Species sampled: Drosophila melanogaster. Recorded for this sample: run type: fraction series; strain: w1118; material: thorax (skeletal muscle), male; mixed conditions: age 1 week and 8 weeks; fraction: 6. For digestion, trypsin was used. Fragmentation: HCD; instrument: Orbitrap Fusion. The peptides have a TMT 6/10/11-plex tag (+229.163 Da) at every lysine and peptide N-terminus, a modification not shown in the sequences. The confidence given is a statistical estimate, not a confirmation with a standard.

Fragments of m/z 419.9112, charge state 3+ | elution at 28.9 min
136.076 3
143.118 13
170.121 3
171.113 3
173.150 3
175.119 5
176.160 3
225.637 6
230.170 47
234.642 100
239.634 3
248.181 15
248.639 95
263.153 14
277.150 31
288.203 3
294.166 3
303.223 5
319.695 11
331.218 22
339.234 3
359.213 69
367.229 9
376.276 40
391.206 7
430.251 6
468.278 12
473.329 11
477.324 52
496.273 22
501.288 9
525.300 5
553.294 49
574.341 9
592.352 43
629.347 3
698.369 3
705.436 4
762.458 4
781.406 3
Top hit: EHGLDTK (0.99)
Formula: C49[13C]8H94N12[15N]2O17 | Calculated mass: 1256.7130 Da | Mass error: -1.0 ppm | Matched intensity: 71%
What each peak is:
143.12 → internal GL-CO
171.11 → internal GL
230.17 → whole tag
239.63 → b2-H2O++
248.64 → b2++
277.15 → b3++
331.22 → a1
359.21 → b1
376.28 → y1
391.21 → b5++
468.28 → a2
477.32 → y2
496.27 → b2
525.30 → a3
553.29 → b3
574.34 → y3-H2O
592.35 → y3
705.44 → y4
762.46 → y5
781.41 → b5